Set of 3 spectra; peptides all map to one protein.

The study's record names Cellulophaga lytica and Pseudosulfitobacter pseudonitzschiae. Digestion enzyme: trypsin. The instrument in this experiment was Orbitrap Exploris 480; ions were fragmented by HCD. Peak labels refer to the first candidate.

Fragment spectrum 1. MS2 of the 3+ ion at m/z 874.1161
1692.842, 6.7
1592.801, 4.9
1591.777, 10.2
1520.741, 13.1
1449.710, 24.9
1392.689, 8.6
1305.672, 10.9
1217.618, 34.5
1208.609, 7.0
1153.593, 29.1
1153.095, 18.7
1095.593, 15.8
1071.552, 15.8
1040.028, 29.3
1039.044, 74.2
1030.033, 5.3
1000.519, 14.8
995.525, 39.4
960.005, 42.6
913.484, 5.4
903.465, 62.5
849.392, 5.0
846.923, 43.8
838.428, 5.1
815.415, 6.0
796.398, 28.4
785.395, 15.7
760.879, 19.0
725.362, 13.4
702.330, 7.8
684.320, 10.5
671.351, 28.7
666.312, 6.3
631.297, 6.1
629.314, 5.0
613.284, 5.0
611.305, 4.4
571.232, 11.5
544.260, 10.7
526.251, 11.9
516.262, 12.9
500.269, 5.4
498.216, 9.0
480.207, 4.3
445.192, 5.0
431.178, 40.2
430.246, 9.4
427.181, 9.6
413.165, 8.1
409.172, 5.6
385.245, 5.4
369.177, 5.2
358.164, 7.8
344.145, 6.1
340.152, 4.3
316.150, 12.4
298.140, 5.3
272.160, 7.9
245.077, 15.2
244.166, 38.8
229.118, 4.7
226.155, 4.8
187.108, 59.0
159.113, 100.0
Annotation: 159.113 [a2]; 187.108 [b2]; 226.155 [y2-H2O]; 229.118 [int VE]; 244.166 [y2]; 245.077 [int ED]; 272.160 [int LSA]; 298.140 [b3-H2O]; 316.150 [b3]; 340.152 [int EDL-H2O]; 344.145 [int VED]; 358.164 [int EDL]; 385.245 [int LSAI]; 413.165 [b4-H2O]; 430.246 [y3]; 431.178 [b4]; 445.192 [int EDLS]; 526.251 [b5-H2O]; 544.260 [b5]; 613.284 [b6-H2O]; 631.297 [b6]; 671.351 [y6]; 684.320 [b7-H2O]; 702.330 [b7]; 725.362 [y14++]; 760.879 [y15++]; 785.395 [y7]; 796.398 [y16++]; 815.415 [b8]; 846.923 [y17++]; 903.465 [y18++]; 913.484 [y8]; 960.005 [y19++]; 995.525 [y20++]; 1000.519 [y9]; 1030.033 [y21-H2O++]; 1039.044 [y21++]; 1071.552 [y10]; 1095.593 [y22++]; 1153.095 [y23++]; 1153.593 [y23++ M+1]; 1208.609 [y24-H2O++]; 1217.618 [y24++]; 1305.672 [y12]; 1392.689 [y13]; 1449.710 [y14]; 1520.741 [y15]; 1591.777 [y16]; 1692.842 [y17]
Proposed peptides:
* SVEDLSAILTAAGSSFASKNPGSWPK - 0.99

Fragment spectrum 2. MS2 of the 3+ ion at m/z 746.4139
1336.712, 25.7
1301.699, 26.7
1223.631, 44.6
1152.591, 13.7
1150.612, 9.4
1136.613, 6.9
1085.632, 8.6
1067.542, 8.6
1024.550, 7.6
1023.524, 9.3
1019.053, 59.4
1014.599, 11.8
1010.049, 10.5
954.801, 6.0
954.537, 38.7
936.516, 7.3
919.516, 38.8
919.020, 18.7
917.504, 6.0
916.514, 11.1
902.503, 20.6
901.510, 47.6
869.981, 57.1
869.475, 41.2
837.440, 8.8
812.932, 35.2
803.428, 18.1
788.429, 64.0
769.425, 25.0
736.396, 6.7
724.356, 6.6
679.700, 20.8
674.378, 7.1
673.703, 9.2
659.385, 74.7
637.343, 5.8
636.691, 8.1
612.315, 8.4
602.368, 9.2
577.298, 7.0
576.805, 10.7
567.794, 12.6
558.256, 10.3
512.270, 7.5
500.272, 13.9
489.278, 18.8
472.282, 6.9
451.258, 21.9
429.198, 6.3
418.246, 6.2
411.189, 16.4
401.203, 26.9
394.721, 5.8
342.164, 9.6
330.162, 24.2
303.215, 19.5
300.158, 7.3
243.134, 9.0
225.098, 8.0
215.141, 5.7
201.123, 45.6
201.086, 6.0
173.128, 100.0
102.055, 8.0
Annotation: 102.055 [imm. E]; 173.128 [a2]; 201.086 [int EA]; 201.123 [b2]; 215.141 [int IE-CO]; 225.098 [int SH]; 243.134 [int IE]; 300.158 [int EAV]; 303.215 [y2]; 330.162 [b3]; 394.721 [y7++]; 401.203 [b4]; 418.246 [y3]; 451.258 [y8++]; 489.278 [y4]; 500.272 [b5]; 512.270 [b10++]; 567.794 [b11-H2O++]; 576.805 [b11++]; 602.368 [y5]; 612.315 [b12++]; 636.691 [y18+++]; 659.385 [y6]; 679.700 [y19+++]; 769.425 [y14++]; 788.429 [y7]; 812.932 [y15++]; 837.440 [b8]; 869.475 [y16++]; 869.981 [y16++ M+1]; 901.510 [y8]; 919.020 [y17++]; 919.516 [y17++ M+1]; 936.516 [b9]; 954.537 [y18++]; 1010.049 [y19-H2O++]; 1014.599 [y9]; 1019.053 [y19++]; 1085.632 [y10]; 1152.591 [b11]; 1223.631 [b12]; 1301.699 [y12]; 1336.712 [b13]
Proposed peptides:
* SIEAVLSHVSEAIIEGLADRK - 0.99

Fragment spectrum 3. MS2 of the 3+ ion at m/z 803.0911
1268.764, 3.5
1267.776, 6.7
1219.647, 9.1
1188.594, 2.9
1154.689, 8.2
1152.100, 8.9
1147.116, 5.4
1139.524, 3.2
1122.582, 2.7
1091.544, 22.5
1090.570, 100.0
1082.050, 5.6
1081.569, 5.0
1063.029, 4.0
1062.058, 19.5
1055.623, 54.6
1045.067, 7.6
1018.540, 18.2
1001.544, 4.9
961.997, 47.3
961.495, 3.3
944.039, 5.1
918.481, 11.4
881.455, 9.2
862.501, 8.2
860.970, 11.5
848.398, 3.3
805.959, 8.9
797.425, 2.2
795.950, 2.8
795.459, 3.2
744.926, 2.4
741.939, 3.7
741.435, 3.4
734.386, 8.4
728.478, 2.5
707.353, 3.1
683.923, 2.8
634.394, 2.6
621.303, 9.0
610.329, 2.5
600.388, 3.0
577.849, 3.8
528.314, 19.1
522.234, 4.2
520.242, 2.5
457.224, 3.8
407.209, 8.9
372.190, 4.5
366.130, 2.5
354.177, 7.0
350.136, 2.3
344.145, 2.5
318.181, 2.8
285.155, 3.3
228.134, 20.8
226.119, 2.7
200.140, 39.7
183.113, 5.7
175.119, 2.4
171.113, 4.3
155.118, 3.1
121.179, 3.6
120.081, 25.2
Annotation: 120.081 [imm. F]; 175.119 [y1]; 200.140 [a2]; 226.119 [int PGA]; 228.134 [b2]; 285.155 [b3]; 354.177 [b4-H2O]; 372.190 [b4]; 407.209 [y3]; 522.234 [y4]; 610.329 [y11++]; 621.303 [y5]; 707.353 [b14++]; 734.386 [y6]; 744.926 [y13++]; 795.459 [y14++]; 797.425 [p-NH3+++]; 860.970 [y15++]; 881.455 [y7]; 918.481 [y16++]; 961.997 [y17++]; 1018.540 [y18++]; 1062.058 [y19++]; 1081.569 [y20-H2O++]; 1082.050 [y20-NH3++]; 1090.570 [y20++]; 1122.582 [y10]; 1147.116 [y21++]; 1188.594 [b11]; 1219.647 [y11]
Proposed peptides:
* NLGSISDMTRLPGALFIVDTMR - 0.99
Looks chimeric with: LGFSDYLEDVLVPTEKVVQVR, charge 3, m/z 802.77; its peaks: 171.113 [b2]; 318.181 [b3]; 520.242 [b5]; 600.388 [y5]; 728.478 [y6]; 1055.623 [y9]; 1139.524 [b10]; 1154.689 [y10]; 1267.776 [y11]

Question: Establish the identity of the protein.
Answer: Small ribosomal subunit protein uS2 (rpsB, F0RC28, Cellulophaga lytica).

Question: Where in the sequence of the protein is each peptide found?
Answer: NLGSISDMTRLPGALFIVDTMR (148-169), SIEAVLSHVSEAIIEGLADRK (210-230), SVEDLSAILTAAGSSFASKNPGSWPK (290-315).

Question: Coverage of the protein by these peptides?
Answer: Coverage = 69/340 residues = 20%.